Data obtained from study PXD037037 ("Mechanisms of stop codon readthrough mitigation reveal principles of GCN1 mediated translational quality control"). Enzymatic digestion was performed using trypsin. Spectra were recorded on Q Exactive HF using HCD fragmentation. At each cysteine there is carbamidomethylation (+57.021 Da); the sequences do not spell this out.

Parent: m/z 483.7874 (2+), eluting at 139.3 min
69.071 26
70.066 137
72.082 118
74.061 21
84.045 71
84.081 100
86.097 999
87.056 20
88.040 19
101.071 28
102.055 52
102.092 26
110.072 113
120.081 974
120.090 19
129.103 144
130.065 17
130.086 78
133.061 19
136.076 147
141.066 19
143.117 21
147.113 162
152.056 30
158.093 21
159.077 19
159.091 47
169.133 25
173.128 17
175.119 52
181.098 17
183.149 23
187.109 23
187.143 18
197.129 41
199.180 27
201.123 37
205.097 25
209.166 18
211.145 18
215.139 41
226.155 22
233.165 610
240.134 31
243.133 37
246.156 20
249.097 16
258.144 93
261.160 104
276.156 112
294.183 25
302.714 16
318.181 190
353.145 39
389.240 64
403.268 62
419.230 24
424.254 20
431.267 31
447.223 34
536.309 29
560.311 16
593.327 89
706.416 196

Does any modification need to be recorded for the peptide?
None.

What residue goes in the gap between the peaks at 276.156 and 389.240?
The match is leucine or isoleucine (L/I): gap 113.084, residue mass 113.084.

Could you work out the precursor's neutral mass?
A neutral mass of 965.560 Da follows from (m/z − 1.00728) × 2.

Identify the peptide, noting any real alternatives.
FILGFIEK
ID confidence: 99%

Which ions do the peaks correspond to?
y1 147.113, y2 276.156, y3 389.240, y4 536.309, y5 593.327, y6 706.416, b2 261.160, b4 431.267, y1-H2O 129.103, y1-NH3 130.086, y2-H2O 258.144, a2 233.165, a4 403.268, internal GF 205.097, internal IE-CO 215.139, internal IE 243.133, internal LGF 318.181, internal GFIE 447.223, imm(E-H2O) 84.045, imm(K-NH3) 84.081, imm(L/I) 86.097, imm(E) 102.055, imm(F) 120.081

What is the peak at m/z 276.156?
At m/z 276.156 the ion is y2, which denotes the last 2 residues (EK), charge 1+.